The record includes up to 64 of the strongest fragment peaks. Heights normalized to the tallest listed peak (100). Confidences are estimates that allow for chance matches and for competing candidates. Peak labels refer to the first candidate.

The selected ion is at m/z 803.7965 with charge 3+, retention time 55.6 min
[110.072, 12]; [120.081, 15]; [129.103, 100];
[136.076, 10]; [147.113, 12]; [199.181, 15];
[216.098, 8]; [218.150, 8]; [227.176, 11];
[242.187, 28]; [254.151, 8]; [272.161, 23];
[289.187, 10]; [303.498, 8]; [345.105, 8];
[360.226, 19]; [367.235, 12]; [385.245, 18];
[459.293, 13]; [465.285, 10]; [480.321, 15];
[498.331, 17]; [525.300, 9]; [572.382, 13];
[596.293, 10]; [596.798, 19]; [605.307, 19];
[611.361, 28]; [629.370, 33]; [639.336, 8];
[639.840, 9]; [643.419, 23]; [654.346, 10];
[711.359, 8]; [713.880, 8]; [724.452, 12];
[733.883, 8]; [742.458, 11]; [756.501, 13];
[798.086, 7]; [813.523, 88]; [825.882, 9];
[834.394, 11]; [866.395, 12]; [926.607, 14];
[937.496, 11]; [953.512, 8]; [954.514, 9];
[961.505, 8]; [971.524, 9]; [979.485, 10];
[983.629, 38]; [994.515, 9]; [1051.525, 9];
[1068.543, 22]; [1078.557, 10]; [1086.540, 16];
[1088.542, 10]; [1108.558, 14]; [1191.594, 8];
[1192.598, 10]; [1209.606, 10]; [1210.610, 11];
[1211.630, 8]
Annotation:
y_1 +K: 147.113
y_2 +A: 218.150
y_3 +A: 289.187
y_4 +A: 360.226
y_5 +V: 459.293
y_6 +L: 572.382
y_7 +A: 643.419
y_8 +L: 756.501
y_9 +G: 813.523
y_10 +I: 926.607
y_11 +G: 983.629
b_2 +LK: 242.187
b_15++: 713.880
y_1-H2O: 129.103
y_3-NH3: 272.161
b_11-H2O++: 525.300
b_14-H2O++: 654.346
b_16-NH3++: 733.883
int(GGT): 216.098
Rank 1: LKPGGTIVEATSGNTGIGLALVAAAK
How sure: very likely, 90%
Error: +1.6 ppm
Explained intensity: 45%
Protein: Cysteine synthase (cysK, A0ABT6TR73)
Position in protein: 62-87
Neutral mass: 2408.368 Da
Order not shown by the fragments: L1-K2, P3-T15

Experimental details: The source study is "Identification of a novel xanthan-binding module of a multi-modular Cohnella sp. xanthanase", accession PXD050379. This one is from Cohnella sp. Sample details: strain: 56 VKM B-36720; genome: JAZDQE000000000; material: culture supernatant (secretome); extract: in-gel tryptic digest. Enzymatic digestion was performed using trypsin. Tandem mass spectra were obtained on Q Exactive HF by means of HCD fragmentation.